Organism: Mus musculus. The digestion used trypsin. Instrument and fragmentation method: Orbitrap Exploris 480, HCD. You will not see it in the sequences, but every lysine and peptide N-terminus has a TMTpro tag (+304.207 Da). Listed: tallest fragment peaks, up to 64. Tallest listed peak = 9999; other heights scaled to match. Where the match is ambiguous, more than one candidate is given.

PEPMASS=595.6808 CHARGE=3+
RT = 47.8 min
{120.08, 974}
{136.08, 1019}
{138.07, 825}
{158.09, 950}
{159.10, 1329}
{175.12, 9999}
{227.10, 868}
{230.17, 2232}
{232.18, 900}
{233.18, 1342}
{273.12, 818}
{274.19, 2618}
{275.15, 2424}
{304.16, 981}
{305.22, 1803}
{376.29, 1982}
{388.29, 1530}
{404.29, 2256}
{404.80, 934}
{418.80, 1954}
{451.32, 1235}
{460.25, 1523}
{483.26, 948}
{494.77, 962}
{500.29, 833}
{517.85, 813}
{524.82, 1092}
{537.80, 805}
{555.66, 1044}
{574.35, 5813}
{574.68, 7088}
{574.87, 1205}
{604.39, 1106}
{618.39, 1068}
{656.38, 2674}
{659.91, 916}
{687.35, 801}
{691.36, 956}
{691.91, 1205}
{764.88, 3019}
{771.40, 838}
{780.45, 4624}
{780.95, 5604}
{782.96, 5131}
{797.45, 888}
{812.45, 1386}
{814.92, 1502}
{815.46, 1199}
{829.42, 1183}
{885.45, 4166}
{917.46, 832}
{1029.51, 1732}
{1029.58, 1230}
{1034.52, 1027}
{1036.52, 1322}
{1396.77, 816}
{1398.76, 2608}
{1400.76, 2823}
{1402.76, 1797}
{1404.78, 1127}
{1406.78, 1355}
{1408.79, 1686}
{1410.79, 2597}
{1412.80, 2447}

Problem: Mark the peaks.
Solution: y_1 (175.12) | p-64^3+ isotope (574.68) | p-64^3+ (574.35) | y_8-64 (885.45) | b_1 (404.29) | a_1 (376.29) | b_2^2+ (418.80) | intact tag (305.22) | b_5^2+ (574.87) | b_7^2+ (691.91) | b_6^2+ (618.39) | y_1-17 (158.09) | b_9-17^2+ (797.45) | y_2-17 (273.12) | b_4^2+ (517.85) | y_6-64 (687.35)

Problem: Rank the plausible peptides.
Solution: VKPTNSM[+15.9949]IDR (0.99)